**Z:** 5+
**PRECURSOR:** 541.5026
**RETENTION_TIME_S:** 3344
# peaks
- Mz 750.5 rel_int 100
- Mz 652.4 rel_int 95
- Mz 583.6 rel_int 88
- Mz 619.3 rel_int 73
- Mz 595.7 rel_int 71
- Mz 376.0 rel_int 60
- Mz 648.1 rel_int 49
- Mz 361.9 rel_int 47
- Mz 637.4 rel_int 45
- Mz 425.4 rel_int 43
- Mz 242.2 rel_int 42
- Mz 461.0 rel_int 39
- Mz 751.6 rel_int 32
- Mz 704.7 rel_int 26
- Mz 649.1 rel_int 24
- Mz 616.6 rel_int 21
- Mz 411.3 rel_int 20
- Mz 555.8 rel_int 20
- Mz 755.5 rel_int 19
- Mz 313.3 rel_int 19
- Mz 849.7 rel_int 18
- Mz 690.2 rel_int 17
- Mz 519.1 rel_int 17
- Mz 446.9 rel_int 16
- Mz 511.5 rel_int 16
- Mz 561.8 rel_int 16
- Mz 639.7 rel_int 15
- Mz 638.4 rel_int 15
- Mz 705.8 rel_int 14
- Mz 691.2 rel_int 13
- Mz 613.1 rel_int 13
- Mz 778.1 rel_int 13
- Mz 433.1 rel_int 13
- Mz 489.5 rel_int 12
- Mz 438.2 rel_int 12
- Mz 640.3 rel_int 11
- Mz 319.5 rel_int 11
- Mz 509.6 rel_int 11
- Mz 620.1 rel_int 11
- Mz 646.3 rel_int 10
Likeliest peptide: LQAKPVIVATQM[+15.9949]LESMIHAPRPTR
Match probability: 98%
Molecular formula: C118H203N35O33S2
Theoretical neutral mass: 2702.4724 Da
Share of listed intensity explained: 69%
Cleavages seen: 10 of 23
Neutral mass: 2702.477 Da
Residues whose order the peaks leave open: L1-Q2, K4-V6, L13-E14, S15-R24
Fragment assignments: [(583.6, "y10^2"), (704.7, "y12^2"), (519.1, "y13^3"), (561.8, "y14^3"), (595.7, "y15^3"), (652.4, "y17^3"), (242.2, "b2"), (313.3, "b3"), (637.4, "b6"), (319.5, "b6^2"), (750.5, "b7"), (376.0, "b7^2"), (849.7, "b8"), (425.4, "b8^2"), (461.0, "b9^2"), (511.5, "b10^2"), (619.3, "y16^3 or b6-H2O"), (778.1, "y13^2 or b21^3"), (638.4, "b6 M+1"), (751.6, "b7 M+1")]

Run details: Sample: Cutibacterium granulosum DSM 20700. Protein digestion was performed with trypsin. Precursors were fragmented using CID; instrument: Orbitrap Fusion Lumos. Fragments were measured at unit resolution, so match them within 0.5 m/z.